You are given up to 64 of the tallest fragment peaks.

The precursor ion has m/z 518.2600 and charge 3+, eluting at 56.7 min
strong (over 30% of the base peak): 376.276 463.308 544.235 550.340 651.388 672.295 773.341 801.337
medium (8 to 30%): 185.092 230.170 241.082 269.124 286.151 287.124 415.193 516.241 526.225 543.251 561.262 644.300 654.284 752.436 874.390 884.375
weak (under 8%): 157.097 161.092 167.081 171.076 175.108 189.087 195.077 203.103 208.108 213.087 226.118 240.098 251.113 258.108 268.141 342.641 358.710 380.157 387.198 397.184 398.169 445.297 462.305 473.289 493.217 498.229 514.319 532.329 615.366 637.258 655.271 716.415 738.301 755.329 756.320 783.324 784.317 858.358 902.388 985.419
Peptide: EREEQETTSSK(+229.16) - 99%
Modifications: a TMT 6/10/11-plex tag on K11
Elemental formula: C59[13C]4H106N17[15N]O27
Calculated monoisotopic mass: 1551.7579 Da
Bond coverage: 9 of 10
Source protein: Nucleoprotein TPR (TPR, P12270)
Position in protein: 565-575
Protein's organism: Homo sapiens
Order not fixed by the main ion series: E1-R2
Fragment matches: {"y1": 376.276, "y2": 463.308, "y3": 550.340, "y4": 651.388, "y5": 752.436, "b2": 286.151, "b3": 415.193, "b4": 544.235, "b5": 672.295, "b6": 801.337, "b7": 902.388, "y2-18": 445.297, "y3-18": 532.329, "b2-18": 268.141, "b2-17": 269.124, "b3-18": 397.184, "b3-17": 398.169, "b4-18": 526.225, "b5-18": 654.284, "b5-17": 655.271, "b6-18": 783.324, "b6-17": 784.317, "b7-18": 884.375, "b8-18": 985.419, "b8-18^2": 493.217, "a3": 387.198, "a4": 516.241, "a5": 644.300, "a6": 773.341, "a7": 874.390, "TS-28 internal": 161.092, "TS-18 internal": 171.076, "TT-28 internal": 175.108, "TT-18 internal": 185.092, "TS internal": 189.087, "TT internal": 203.103, "EQ-18 internal": 240.098, "EQ internal": 258.108, "REEQ internal": 543.251, "cleaved tag": 230.170}

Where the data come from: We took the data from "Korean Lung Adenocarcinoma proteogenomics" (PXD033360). The sample is from Homo sapiens. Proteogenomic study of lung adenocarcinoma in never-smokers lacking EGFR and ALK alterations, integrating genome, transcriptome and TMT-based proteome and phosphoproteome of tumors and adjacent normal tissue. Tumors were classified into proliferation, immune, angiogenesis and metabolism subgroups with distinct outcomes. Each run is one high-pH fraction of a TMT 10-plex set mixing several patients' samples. Recorded for this sample: material: lung tissue; clinical group: never-smoker lung adenocarcinoma without EGFR or ALK alteration; extract: tryptic peptides, high-pH reversed-phase fraction, global proteome; fraction: 16. Protein cleavage by trypsin. Spectra were recorded on Q Exactive using HCD fragmentation.